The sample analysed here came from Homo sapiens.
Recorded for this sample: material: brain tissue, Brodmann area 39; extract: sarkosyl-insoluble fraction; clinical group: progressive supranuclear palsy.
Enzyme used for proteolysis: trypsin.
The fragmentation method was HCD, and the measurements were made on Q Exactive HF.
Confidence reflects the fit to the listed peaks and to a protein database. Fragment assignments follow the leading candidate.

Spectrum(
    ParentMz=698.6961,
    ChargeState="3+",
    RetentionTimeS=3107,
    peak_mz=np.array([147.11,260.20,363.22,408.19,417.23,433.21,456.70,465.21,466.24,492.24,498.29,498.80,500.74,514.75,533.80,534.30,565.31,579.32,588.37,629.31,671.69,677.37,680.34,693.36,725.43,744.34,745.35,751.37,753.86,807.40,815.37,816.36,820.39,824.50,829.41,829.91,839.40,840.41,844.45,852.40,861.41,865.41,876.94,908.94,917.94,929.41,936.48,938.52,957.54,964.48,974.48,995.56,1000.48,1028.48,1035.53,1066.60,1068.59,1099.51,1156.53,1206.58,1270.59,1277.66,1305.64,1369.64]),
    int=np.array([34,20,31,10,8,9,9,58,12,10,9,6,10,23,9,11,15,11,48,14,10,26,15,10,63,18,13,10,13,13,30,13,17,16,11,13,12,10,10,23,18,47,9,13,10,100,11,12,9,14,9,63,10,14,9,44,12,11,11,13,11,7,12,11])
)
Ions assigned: y1 at 147.11, y2 at 260.20, y7++ at 363.22, b7++ at 408.19, b3 at 417.23, b8-NH3++ at 456.70, b8++ at 465.21, y10++ at 498.29, b9++ at 514.75, y11++ at 533.80, y11++ 13C at 534.30, b5-CH4SO at 565.31, y6 at 588.37, b5 at 629.31, prec-CH4SO+++ at 677.37, b6-CH4SO at 680.34, y7 at 725.43, b6 at 744.34, b14-NH3++ at 745.35, b7-CH4SO at 751.37, b14++ at 753.86, b7 at 815.37, y8 at 824.50, b17-H2O++ at 852.40, b17++ at 861.41, b8-CH4SO at 865.41, b18-H2O++ at 908.94, b18++ at 917.94, b8 at 929.41, b9-CH4SO at 964.48, b19++ at 974.48, y10 at 995.56, a9 at 1000.48, b9 at 1028.48, y11 at 1066.60, b10 at 1099.51, b11 at 1156.53, b12-CH4SO at 1206.58, b12 at 1270.59, b13-CH4SO at 1305.64, b13 at 1369.64
Putative peptide: IM[Oxidation]RPDDANVAGNVHGGTILK (99%)
Modifications: oxidation on M2; Calculated monoisotopic mass: 2093.0688 Da; Precursor error: -1.1 ppm; Matched intensity: 79%; Bond coverage: 14 of 19; Species: Homo sapiens; Precursor neutral mass: 2093.066 Da; Residues whose order the peaks leave open: I1-R3, P4-D5, G15-T17